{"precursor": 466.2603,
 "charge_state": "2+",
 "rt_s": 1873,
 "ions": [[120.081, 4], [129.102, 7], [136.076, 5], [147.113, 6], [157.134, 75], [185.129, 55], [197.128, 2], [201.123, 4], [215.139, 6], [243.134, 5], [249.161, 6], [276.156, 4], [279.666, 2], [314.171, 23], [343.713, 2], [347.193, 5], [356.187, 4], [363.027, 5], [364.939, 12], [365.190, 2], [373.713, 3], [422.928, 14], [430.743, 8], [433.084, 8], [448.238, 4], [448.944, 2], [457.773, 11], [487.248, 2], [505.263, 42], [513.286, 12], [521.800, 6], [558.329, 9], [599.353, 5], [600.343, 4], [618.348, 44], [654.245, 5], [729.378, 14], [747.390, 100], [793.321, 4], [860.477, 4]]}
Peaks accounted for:
747.39 y7
157.13 a2
185.13 b2
618.35 y6
505.26 y5
314.17 b3
729.38 y7-H2O
430.74 y8^2
129.10 y1-H2O
215.14 internal LE-CO
147.11 y1
347.19 y3
243.13 internal LE
860.48 y8
600.34 y6-H2O
276.16 y2
448.24 y4
487.25 y5-H2O
365.19 y7-H2O^2
Match: ALELGTAEK
Certainty: 0.99
Modified residues: none
Chemical formula: C40H70N10O15
Calculated monoisotopic mass: 930.5022 Da
Mass error: +4.1 ppm
Intensity explained: 77%
Bond coverage: 8 of 8
Taxon: Homo sapiens
Order not shown by the fragments: none

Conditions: Organism(s): Homo sapiens. The fragments were produced by HCD.